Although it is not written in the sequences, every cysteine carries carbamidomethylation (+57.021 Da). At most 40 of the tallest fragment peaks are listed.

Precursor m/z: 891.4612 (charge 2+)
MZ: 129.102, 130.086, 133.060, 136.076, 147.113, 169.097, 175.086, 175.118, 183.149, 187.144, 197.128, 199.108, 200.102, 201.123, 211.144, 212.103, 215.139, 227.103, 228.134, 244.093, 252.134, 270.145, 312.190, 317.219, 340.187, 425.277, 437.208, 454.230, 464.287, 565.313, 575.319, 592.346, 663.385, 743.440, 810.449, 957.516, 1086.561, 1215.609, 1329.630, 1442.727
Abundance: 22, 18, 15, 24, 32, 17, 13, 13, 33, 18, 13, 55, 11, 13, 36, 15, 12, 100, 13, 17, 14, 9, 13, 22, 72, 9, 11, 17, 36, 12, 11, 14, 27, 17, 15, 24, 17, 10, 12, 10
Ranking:
#1 LPELNEEFFAQFGIK - very high, 99%
Modified residues: none
Formula: C85H124N18O24
Calculated monoisotopic mass: 1780.9036 Da
Precursor error: +2.4 ppm
Matched intensity: 74%
Bond coverage: 12 of 14
Neutral mass: 1780.908 Da
Residues whose order the peaks leave open: L1-P2, G13-I14
Annotation:
129.102 y1-H2O
130.086 y1-NH3
147.113 y1
183.149 a2
199.108 int. PE-CO
200.102 int. AQ
211.144 b2
227.103 int. PE
228.134 int. LN
244.093 int. NE
312.190 a3
317.219 y3
340.187 b3
454.230 int. PELN
464.287 y4
575.319 y5-NH3
592.346 y5
663.385 y6
810.449 y7
957.516 y8
1086.561 y9
1215.609 y10
1329.630 y11
1442.727 y12

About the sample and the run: Digested with trypsin. Note that the data were acquired on Q Exactive with HCD fragmentation.